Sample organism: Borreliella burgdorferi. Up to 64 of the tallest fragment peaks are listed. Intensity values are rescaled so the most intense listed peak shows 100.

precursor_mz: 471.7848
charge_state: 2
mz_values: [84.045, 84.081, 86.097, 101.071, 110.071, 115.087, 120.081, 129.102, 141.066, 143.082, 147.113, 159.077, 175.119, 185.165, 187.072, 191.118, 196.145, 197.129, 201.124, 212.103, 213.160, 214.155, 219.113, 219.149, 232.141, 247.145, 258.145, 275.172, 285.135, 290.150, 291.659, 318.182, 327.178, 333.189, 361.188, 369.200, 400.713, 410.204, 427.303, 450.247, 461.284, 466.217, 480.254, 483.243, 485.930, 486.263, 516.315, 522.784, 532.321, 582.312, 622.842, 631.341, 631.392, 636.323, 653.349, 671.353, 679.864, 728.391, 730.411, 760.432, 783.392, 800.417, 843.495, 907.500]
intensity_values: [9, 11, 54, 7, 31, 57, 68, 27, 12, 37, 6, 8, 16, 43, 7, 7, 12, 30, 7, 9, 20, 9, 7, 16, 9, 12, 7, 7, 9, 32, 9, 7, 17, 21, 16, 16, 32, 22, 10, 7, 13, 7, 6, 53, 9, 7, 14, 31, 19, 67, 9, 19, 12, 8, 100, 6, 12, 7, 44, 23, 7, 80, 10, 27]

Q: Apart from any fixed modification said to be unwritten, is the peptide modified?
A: Modified: yes (deamidation on N7).

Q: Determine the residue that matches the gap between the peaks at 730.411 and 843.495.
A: The gap comes to 113.084. The residue that fits is leucine or isoleucine (L/I), residue mass 113.084.

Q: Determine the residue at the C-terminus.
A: R, that is, arginine.

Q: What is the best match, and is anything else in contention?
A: VLDVILN(deam)R
Probability correct: 0.98

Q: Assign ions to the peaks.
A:
86.097 immonium L/I
175.119 y1+
185.165 a2+
213.160 b2+
516.315 y4+
730.411 y6+
843.495 y7+

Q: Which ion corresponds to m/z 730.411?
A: Identity of m/z 730.411: y6+ - the last 6 residues (DVILNR), charge 1+.

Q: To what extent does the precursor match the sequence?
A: Referenced to the computed m/z of 471.7846, the error is +0.5 ppm.

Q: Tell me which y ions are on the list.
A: y1, y4, y6 and y7.

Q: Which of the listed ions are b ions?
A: b2.